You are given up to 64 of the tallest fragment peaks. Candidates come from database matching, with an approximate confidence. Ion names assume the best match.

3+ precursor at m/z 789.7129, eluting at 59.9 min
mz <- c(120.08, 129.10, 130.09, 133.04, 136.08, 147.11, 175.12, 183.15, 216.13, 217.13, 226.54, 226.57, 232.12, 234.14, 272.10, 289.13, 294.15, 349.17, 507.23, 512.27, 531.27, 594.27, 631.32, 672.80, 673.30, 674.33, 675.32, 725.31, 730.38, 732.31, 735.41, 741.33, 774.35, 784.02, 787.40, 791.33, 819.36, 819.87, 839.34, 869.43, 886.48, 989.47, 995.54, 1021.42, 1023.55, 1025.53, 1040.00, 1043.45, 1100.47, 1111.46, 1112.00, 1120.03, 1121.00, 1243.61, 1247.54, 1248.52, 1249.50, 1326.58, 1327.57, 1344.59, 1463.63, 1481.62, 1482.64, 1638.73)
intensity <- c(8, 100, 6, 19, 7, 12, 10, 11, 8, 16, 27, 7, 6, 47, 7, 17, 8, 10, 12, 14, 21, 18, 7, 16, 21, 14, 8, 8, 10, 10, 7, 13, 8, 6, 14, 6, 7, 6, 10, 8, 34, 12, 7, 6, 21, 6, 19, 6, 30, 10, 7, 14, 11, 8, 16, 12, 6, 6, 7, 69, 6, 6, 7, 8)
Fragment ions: 147.11 -> y1 | 234.14 -> y2 | 349.17 -> y3 | 507.23 -> y5 | 594.27 -> y6 | 725.31 -> y7 | 839.34 -> y8 | 1043.45 -> y10 | 1100.47 -> y11 | 1247.54 -> y12 | 1344.59 -> y13 | 672.80 -> y13²⁺ | 1481.62 -> y14 | 741.33 -> y14²⁺ | 819.36 -> y16²⁺ | 989.47 -> y20²⁺ | 1040.00 -> y21²⁺ | 1120.03 -> y22²⁺ | 289.13 -> b2 | 631.32 -> b6 | 730.38 -> b7 | 787.40 -> b8 | 886.48 -> b9 | 1023.55 -> b10 | 512.27 -> b10²⁺ | 129.10 -> y1-H2O | 130.09 -> y1-NH3 | 216.13 -> y2-H2O | 1326.58 -> y13-H2O | 1327.57 -> y13-NH3 | 1463.63 -> y14-H2O | 732.31 -> y14-H2O²⁺ | 272.10 -> b2-NH3 | 995.54 -> a10 | 784.02 -> precursor-NH3³⁺ | 294.15 -> internal-GVH | 120.08 -> immonium F | 133.04 -> immonium C(cam)
Match: KC(cam)TGALVGVHPFGGFNMSGTDSK
Match probability: 0.99
Mods: carbamidomethylation on C2; Mass error: +0.9 ppm; Intensity explained: 71%; Protein match: L-glutamate gamma-semialdehyde dehydrogenase (Ferpe_1995, H9UEV0); Residues: 482-504; Neutral mass: 2366.117 Da; Residues the ladder does not order: G4-L6, G14-F15, G19-T20

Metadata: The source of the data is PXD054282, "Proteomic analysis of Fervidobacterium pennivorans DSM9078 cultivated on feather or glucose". The sample is from Fervidobacterium pennivorans DSM 9078. Experimental condition: strain: DSM 9078; genome: CP003260. Proteolysis was carried out with trypsin. Instrument used: Orbitrap Exploris 480.